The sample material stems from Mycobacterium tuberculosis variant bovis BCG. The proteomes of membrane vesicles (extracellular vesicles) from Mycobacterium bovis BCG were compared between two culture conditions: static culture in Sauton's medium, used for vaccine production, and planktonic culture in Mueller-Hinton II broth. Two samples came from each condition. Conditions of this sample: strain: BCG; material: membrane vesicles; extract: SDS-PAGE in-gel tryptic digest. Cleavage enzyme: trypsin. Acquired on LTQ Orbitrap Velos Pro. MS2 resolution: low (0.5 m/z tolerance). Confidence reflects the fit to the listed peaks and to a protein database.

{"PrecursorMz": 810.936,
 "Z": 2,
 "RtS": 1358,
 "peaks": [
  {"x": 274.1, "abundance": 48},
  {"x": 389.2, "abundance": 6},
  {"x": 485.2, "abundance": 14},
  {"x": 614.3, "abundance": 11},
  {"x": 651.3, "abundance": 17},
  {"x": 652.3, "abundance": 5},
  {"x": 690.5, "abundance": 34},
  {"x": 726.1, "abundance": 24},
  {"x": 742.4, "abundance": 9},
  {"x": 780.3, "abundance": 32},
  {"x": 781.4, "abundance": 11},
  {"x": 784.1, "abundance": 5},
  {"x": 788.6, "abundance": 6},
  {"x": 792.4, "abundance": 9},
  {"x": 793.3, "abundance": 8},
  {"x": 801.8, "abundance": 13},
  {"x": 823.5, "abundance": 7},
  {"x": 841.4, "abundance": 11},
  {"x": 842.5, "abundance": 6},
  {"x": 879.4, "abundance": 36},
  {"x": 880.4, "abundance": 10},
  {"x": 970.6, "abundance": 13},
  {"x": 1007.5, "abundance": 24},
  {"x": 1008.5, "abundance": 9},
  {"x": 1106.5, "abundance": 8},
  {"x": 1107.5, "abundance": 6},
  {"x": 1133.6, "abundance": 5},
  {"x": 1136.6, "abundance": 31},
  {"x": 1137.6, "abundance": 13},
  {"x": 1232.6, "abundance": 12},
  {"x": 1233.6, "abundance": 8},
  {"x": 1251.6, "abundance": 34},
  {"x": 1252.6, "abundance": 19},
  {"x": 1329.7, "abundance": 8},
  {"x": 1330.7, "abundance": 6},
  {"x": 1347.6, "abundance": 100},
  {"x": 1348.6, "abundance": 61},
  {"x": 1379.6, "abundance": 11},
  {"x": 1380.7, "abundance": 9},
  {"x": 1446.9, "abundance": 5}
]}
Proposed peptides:
1) [Carbamidomethyl]-LAKDEKVEYVDVR [high, 90%]
Mods: carbamidomethylation on the N-terminus | Share of listed intensity explained: 92% | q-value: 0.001 | From protein: Glutamine synthetase (glnA1, P9WN39) | Species: Mycobacterium tuberculosis | Measured neutral mass: 1619.857 Da | Order not shown by the fragments: none
Fragment annotation: 274.1: y2, 389.2: y3, 485.2: b4, 614.3: b5, 651.3: y5, 652.3: y5 iso1, 690.5: y11(2+), 726.1: y12(2+), 742.4: b6, 780.3: y6, 781.4: y6 iso1, 801.8: prec-18(2+), 823.5: b7-18, 841.4: b7, 842.5: b7 iso1, 879.4: y7, 880.4: y7 iso1, 970.6: b8, 1007.5: y8, 1008.5: y8 iso1, 1133.6: b9, 1136.6: y9, 1137.6: y9 iso1, 1232.6: b10, 1251.6: y10, 1252.6: y10 iso1, 1329.7: b11-18, 1347.6: b11, 1348.6: b11 iso1, 1379.6: y11, 1380.7: y11 iso1, 1446.9: b12